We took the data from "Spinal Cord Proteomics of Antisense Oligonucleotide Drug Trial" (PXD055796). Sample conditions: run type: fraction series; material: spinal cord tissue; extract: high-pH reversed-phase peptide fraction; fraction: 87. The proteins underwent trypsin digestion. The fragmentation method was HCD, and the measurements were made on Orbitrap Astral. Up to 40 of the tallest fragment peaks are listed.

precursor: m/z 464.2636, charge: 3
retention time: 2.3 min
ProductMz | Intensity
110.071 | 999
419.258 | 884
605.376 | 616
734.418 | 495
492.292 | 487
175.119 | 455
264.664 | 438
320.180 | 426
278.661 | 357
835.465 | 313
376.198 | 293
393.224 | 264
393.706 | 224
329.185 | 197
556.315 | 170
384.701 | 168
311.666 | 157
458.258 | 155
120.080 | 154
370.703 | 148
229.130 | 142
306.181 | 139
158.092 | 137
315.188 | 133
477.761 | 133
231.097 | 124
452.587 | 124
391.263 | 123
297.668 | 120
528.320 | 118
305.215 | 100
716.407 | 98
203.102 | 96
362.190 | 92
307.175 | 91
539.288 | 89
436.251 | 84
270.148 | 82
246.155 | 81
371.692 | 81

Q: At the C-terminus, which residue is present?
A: Residue: arginine (R).

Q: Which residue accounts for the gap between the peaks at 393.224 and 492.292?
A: Difference 99.068, in line with valine (V) (residue mass 99.068).

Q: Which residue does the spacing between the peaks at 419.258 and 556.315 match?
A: A difference of 137.057 is observed; it matches histidine (H), residue mass 137.059.

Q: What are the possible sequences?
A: (+304.21)-NHTEIVFAR
Reliability: very strong
Competing matches: none found

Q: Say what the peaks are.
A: 175.119 is y1 +R; 246.155 is y2 +A; 393.224 is y3 +F; 492.292 is y4 +V; 605.376 is y5 +I; 734.418 is y6 +E; 835.465 is y7 +T; 419.258 is b1 +(+304.21)-N; 556.315 is b2 +H; 278.661 is b2++; 329.185 is b3++ +T; 393.706 is b4++ +E; 158.092 is y1-NH3; 229.130 is y2-NH3; 376.198 is y3-NH3; 716.407 is y6-H2O; 477.761 is y8-H2O++; 539.288 is b2-NH3; 270.148 is b2-NH3++; 320.180 is b3-H2O++; 384.701 is b4-H2O++; 391.263 is a1; 528.320 is a2; 458.258 is prec-H2O+++; 203.102 is int. TE-CO; 231.097 is int. TE; 110.071 is immonium H; 120.080 is immonium F; 305.215 is whole tag

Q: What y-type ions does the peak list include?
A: y1, y2, y3, y4, y5, y6 and y7.

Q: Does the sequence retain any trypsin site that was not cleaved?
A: No missed sites.